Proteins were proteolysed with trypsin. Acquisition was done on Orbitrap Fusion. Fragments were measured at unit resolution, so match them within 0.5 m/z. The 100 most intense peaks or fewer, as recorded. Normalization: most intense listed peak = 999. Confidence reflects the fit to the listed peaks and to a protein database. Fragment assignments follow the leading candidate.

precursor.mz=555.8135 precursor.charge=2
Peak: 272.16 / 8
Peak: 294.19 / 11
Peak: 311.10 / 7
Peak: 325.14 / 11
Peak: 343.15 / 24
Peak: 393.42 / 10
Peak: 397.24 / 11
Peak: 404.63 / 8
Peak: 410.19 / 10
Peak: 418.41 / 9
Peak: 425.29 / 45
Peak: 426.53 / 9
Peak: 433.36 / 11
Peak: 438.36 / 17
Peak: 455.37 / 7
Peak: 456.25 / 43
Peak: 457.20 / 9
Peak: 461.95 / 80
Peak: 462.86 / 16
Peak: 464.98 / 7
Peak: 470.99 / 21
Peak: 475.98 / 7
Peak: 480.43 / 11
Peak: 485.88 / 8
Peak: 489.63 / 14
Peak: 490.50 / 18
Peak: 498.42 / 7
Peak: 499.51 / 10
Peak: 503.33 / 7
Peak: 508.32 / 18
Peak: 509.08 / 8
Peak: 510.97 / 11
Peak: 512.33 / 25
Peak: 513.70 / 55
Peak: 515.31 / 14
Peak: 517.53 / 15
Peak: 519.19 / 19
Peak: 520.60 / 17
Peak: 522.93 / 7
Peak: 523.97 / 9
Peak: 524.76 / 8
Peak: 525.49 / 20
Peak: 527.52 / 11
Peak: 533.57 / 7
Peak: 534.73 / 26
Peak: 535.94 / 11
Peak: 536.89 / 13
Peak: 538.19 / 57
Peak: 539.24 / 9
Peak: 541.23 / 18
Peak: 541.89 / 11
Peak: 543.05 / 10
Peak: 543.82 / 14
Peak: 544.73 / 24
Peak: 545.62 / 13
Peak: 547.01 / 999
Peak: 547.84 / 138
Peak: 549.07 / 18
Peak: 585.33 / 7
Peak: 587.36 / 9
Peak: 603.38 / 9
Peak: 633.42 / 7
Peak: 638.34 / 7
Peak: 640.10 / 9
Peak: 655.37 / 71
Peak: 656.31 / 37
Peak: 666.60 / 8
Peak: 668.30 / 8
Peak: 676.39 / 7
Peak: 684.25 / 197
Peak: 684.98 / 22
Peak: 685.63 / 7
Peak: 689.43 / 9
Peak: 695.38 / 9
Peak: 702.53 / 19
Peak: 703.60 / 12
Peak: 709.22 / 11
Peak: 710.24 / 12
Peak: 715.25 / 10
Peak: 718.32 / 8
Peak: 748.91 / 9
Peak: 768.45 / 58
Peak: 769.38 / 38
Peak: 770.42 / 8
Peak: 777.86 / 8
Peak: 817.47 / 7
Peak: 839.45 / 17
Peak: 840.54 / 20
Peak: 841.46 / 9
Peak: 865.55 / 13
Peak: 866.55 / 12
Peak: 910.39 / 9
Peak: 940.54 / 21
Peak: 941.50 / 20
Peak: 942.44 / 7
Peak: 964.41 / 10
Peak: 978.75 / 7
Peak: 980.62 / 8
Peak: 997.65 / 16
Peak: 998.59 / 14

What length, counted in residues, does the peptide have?
10 amino acid residues.

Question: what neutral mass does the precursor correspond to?
1109.612 Da, which is the difference m/z − 1.00728 multiplied by 2.

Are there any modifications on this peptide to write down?
No, there is none to report.

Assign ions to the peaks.
343.15 [b4+], 456.25 [b5+], 457.20 [b5+ isotope], 461.95 [y8-H2O++], 470.99 [y8++], 547.01 [precursor-H2O++], 655.37 [y5+], 656.31 [y5+ isotope], 768.45 [y6+], 940.54 [y8+]

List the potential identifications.
- IGTAIFDVFK, probability 99%

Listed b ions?
b4 and b5.

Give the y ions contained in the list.
y5, y6 and y8.

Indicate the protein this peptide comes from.
Succinate--CoA ligase [ADP-forming] subunit alpha, mitochondrial (KP509_03G102700, A0A8T2V9Z0), residues 306 to 315.

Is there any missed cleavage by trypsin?
None present.